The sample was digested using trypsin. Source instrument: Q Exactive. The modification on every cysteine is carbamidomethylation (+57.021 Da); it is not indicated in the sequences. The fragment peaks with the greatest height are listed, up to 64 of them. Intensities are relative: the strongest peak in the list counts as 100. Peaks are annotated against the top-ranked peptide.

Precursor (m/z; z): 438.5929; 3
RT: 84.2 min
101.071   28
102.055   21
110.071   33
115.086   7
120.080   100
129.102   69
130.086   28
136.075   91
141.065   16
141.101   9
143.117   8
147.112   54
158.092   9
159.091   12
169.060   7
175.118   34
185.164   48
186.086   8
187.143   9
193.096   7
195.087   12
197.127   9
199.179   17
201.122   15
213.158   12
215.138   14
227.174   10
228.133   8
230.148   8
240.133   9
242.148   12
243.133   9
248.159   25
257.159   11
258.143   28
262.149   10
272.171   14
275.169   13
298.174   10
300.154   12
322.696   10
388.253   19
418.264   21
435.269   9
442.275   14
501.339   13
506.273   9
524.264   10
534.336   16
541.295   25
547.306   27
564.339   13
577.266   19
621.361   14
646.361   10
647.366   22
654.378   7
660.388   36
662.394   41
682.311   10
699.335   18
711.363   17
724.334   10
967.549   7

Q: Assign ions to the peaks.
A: {"y1": 147.112, "y2": 248.159, "y4": 418.264, "y5": 547.306, "y6": 660.388, "b5": 541.295, "b6": 654.378, "y1-H2O": 129.102, "y1-NH3": 130.086, "y2-H2O": 230.148, "y4-NH3 2+": 201.122, "y8-NH3 2+": 435.269, "b5-NH3": 524.264, "b5-H2O 2+": 262.149, "int. PSI": 298.174, "int. IEG": 300.154, "E immonium": 102.055}

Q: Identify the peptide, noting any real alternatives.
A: DKPSIIIEGLTK (confidence 0.98)